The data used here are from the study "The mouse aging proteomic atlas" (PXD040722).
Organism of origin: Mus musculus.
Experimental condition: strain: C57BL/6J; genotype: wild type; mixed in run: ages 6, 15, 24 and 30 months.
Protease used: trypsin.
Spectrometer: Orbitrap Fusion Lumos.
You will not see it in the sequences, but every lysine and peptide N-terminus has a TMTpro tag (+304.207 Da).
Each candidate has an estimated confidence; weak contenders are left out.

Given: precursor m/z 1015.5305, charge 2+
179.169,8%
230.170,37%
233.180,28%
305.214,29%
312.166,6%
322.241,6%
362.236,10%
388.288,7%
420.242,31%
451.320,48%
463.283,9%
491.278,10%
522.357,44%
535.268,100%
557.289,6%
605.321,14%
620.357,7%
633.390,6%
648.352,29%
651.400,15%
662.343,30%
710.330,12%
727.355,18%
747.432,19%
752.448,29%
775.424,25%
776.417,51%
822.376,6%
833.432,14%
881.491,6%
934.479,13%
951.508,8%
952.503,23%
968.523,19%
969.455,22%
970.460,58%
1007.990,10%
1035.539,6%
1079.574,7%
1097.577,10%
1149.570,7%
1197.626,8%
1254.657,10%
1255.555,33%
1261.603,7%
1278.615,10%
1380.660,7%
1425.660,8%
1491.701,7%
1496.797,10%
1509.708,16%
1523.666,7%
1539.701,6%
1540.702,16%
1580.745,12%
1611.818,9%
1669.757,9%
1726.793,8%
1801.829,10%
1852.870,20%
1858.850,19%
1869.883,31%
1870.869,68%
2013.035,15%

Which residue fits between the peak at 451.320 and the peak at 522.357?
Delta = 71.037; match: alanine (A) (residue mass 71.037).

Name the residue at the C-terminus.
Lysine [K].

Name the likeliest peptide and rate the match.
DDLQGTQSETEAK
Certainty: 99%

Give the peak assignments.
cleaved tag	305.214
b1	420.242
y1	451.320
y2	522.357
b2	535.268
a3	620.357
y3-H2O	633.390
b3	648.352
y3	651.400
y4	752.448
b4	776.417
b5	833.432
y5	881.491
b6	934.479
y6	968.523
b8	1149.570
y8	1197.626
y9	1254.657
b9	1278.615

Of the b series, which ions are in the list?
b1, b2, b3, b4, b5, b6, b8 and b9.